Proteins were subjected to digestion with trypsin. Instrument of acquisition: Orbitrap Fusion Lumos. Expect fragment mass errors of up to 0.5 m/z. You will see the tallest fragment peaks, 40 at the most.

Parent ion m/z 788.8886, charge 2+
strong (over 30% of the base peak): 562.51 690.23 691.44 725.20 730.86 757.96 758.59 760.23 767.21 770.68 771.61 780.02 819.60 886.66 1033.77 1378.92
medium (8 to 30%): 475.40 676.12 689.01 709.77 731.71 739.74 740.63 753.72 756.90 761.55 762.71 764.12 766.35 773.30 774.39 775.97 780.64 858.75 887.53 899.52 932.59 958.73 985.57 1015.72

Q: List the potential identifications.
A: VVSEETLQESEAQK [high]

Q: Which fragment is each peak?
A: 780.02 (p-H2O^2), 690.23 (y12^2), 758.59 (b7), 886.66 (b8), 819.60 (y7), 562.51 (y5), 1033.77 (y9), 1378.92 (y12), 887.53 (b8+i), 932.59 (y8), 475.40 (y4), 1015.72 (b9), 739.74 (y13^2)

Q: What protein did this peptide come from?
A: Protein TPLATE (SELMODRAFT_122869, D8SQX6), residues 1065 to 1078; number of other genes with the same peptide: 1.

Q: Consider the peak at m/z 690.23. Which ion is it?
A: That peak, m/z 690.23, is y12^2: the last 12 residues (SEETLQESEAQK), charge 2+.